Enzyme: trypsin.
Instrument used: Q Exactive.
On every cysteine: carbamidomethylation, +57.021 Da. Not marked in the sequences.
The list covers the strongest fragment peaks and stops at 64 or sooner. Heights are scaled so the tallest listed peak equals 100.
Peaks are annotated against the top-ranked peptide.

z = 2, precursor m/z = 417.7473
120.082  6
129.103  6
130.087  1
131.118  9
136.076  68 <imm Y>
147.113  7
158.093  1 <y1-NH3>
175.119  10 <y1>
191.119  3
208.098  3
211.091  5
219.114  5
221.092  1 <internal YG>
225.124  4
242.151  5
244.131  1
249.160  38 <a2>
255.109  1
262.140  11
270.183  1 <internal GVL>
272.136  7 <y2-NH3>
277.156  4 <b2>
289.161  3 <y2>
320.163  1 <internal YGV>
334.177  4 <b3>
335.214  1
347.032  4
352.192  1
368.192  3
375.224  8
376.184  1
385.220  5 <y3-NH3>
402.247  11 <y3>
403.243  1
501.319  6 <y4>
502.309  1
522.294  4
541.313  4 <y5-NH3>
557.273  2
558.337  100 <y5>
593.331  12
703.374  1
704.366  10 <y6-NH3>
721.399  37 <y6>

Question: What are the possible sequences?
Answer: LYGVLNR
Reliability: 0.99